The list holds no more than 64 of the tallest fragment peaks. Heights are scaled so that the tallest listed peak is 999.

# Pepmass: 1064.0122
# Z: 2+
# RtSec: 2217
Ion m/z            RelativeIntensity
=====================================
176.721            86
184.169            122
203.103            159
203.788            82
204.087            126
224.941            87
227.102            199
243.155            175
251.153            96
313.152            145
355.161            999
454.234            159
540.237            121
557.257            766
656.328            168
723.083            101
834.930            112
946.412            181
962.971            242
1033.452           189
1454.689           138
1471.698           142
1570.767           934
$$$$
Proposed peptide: GAEEQTSKDSPNKVVPEQPS (high)
PTMs: none | Chemical formula: C88H143N25O36 | Error: -1.4 ppm | Bonds covered: 5 of 19 | Protein match: Trans-Golgi network integral membrane protein 2 (TGOLN2, O43493) | Protein's organism: Homo sapiens | Measured neutral mass: 2126.010 Da | Order not fixed by the main ion series: G1-D9, P11-V14, P16-Q18, P19-S20
Assignments: 203.10 = y2, 227.10 = int PE, 313.15 = y3-H2O, 355.16 = int PEQ, 454.23 = int VPEQ, 540.24 = y5-NH3, 557.26 = y5, 656.33 = y6, 946.41 = b9, 962.97 = b18(2+), 1033.45 = b10, 1454.69 = b14-NH3, 1471.70 = b14, 1570.77 = b15

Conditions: The material is from Homo sapiens. The sample: material: EBV-transformed B cell line, HLA-DQ peptidome. The peptides were measured without protease digestion. For these measurements the instrument was Q Exactive and fragmentation was done by HCD.